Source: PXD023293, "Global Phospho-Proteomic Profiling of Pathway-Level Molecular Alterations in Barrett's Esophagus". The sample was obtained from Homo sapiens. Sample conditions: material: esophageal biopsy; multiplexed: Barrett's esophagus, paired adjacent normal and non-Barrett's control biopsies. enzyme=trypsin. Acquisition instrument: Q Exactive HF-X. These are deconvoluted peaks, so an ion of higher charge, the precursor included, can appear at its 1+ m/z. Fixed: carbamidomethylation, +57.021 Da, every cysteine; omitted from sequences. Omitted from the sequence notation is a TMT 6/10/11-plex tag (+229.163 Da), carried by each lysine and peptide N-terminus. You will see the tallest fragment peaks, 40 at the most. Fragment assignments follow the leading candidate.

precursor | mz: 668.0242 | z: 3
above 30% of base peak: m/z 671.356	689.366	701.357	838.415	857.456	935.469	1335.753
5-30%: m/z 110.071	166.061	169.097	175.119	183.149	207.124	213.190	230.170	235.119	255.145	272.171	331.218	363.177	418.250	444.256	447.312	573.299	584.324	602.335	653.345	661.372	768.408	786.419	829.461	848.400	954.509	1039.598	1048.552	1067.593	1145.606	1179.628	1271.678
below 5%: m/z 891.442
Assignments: 175.12 [y1 +R] | 272.17 [y2 +P] | 444.26 [y4 +AT] | 573.30 [y5 +E] | 701.36 [y6 +Q] | 838.42 [y7 +H] | 935.47 [y8 +P] | 1048.55 [y9 +L] | 1145.61 [y10 +P] | 331.22 [b1 +T] | 418.25 [b2 +S] | 602.34 [b4 +PS] | 689.37 [b5 +S] | 786.42 [b6 +P] | 857.46 [b7 +A] | 954.51 [b8 +P] | 1067.59 [b9 +L] | 255.15 [y2-NH3] | 584.32 [b4-H2O] | 671.36 [b5-H2O] | 768.41 [b6-H2O] | 661.37 [a5] | 829.46 [a7] | 1039.60 [a9] | 169.10 [int. PA] | 207.12 [int. PH-CO] | 235.12 [int. PH] | 363.18 [int. PHQ] | 110.07 [H immonium] | 230.17 [whole tag]
Interpretation: TSPSSPAPLPHQEATPR
Certainty: 99%
Mods: only the fixed ones; Elemental formula: C84[13C]4H141N24[15N]O28; Error: +1.3 ppm; Bonds covered: 14 of 16; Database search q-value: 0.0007; Residues whose order the peaks leave open: P3-S4, A14-T15